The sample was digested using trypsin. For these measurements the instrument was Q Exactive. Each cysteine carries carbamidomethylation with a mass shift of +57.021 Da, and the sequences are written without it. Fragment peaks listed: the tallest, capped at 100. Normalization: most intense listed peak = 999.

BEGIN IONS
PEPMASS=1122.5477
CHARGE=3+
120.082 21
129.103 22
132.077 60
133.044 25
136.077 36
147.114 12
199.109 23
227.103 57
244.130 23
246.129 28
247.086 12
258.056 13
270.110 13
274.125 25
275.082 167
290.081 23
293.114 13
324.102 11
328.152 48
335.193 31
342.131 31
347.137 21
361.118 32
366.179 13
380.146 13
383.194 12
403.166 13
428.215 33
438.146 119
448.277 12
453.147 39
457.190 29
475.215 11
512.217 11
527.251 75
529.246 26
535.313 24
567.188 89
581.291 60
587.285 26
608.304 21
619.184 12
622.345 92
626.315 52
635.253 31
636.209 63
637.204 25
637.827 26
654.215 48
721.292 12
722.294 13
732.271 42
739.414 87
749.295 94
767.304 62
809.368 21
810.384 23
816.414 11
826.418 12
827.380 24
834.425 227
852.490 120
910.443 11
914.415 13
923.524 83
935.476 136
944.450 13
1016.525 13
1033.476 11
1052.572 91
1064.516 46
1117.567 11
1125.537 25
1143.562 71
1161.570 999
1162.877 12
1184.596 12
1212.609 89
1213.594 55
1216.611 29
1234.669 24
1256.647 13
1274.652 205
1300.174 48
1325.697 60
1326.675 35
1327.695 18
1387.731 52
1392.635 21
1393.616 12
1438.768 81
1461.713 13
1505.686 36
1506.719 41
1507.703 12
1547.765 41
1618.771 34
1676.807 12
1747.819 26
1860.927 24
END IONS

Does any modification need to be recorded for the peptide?
None to report.

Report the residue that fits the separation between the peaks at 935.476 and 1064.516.
The spacing comes out at 129.040. That corresponds to glutamate (E), residue mass 129.043.

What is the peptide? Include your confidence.
NCYESLPEDGKVILAECILPETPDSSLSTK
Confidence: confident

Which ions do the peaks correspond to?
y1-H2O 129.103
C(cam) immonium 133.044
Y immonium 136.077
y1 147.114
int TP 199.109
int PE 227.103
int CI-CO 246.129
a2 247.086
b2-NH3 258.056
int CI 274.125
b2 275.082
int EC 290.081
int YE 293.114
int CY 324.102
int PET 328.152
y3 335.193
int PED 342.131
int AEC 361.118
int YES 380.146
int ECI 403.166
b3 438.146
y4 448.277
int CYE 453.147
int PEDGK 527.251
y5 535.313
b4 567.188
y11++ 581.291
y6 622.345
int PEDGKV 626.315
b5-H2O 636.209
b5-NH3 637.204
y12++ 637.827
b5 654.215
b6-H2O 749.295
b6 767.304
y8-H2O 816.414
y8 834.425
y9 935.476
y10 1064.516
y11-H2O 1143.562
y11 1161.570
y12-H2O 1256.647
y12 1274.652
y24++ 1300.174
y13 1387.731
b12 1392.635
b13 1505.686
b27-NH3++ 1507.703
y14 1547.765
b14 1618.771
y15 1676.807
y16 1747.819
y17 1860.927

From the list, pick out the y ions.
y1, y3, y4, y5, y6, y8, y9, y10, y11, y12, y13, y14, y15, y16, y17 and y24.

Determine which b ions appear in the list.
b2, b3, b4, b5, b6, b12, b13 and b14.

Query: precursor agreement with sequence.
Against the calculated m/z of 1122.5424, the error is +4.7 ppm.

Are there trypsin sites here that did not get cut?
Missed cleavage count: 1; located after K11.